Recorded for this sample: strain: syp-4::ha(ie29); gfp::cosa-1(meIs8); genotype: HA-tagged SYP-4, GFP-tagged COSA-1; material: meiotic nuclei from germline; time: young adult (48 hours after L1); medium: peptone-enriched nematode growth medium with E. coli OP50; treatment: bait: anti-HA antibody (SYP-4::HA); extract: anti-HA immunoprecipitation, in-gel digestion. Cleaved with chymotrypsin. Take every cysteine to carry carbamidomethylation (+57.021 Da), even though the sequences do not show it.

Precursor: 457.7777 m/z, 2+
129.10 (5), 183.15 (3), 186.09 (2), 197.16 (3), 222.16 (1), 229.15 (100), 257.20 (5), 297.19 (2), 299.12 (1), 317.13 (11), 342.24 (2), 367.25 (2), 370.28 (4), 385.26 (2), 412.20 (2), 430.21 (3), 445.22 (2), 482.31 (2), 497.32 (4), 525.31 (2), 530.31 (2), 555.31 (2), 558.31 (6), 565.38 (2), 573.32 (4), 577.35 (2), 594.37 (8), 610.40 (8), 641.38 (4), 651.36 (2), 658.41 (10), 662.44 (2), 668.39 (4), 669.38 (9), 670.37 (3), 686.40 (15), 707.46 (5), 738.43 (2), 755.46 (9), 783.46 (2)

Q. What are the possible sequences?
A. KKQGMLPL
Reliability: very high, 99%

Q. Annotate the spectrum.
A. y2 229.15, y3 342.24, b2 257.20, b3 385.26, b5 573.32, b6 686.40, b7 783.46, b3-H2O 367.25, b5-H2O 555.31, b6-H2O 668.39, b6-NH3 669.38, a6 658.41, a7 755.46, QG internal 186.09, QGM internal 317.13, QGML internal 430.21, KQGM internal 445.22

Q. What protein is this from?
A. Probable aconitate hydratase, mitochondrial (aco-2, P34455), residues 694 to 701.

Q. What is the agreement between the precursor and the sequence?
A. The theoretical m/z is 457.7782, which gives an error of -1.2 ppm.

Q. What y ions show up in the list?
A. y2 and y3.